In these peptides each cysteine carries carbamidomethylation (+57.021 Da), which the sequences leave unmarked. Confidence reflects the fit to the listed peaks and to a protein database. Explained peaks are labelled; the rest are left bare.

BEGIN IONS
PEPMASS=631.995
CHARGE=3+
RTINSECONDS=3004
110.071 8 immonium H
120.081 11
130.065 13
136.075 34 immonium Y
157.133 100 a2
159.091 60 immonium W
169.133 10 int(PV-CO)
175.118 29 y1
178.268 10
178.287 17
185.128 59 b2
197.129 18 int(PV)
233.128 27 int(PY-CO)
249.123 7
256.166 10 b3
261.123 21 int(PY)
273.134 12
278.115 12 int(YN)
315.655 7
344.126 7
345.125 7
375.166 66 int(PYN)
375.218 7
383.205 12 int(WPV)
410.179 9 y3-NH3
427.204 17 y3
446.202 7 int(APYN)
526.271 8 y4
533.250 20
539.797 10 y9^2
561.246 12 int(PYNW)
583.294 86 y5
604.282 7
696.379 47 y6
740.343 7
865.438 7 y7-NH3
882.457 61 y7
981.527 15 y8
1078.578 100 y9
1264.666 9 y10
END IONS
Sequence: ALAPYNWPVWLGVHDR
ID confidence: 99%
Elemental formula: C91H128N24O21
Calculated monoisotopic mass: 1892.9686 Da
Explained intensity: 86%
Backbone bonds with an ion: 11 of 15
Protein: C-type lectin domain family 11 member A (CLEC11A, Q9Y240)
Location: 230-245
Specificity: one end was not made by the enzyme

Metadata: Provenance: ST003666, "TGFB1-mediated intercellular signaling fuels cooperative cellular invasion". Derived from Homo sapiens. Sample details: material: conditioned medium; strain: leader subpopulation. The protease here was trypsin. Tandem mass spectra were obtained on Thermo Orbitrap Fusion Lumos Tribrid by means of HCD fragmentation.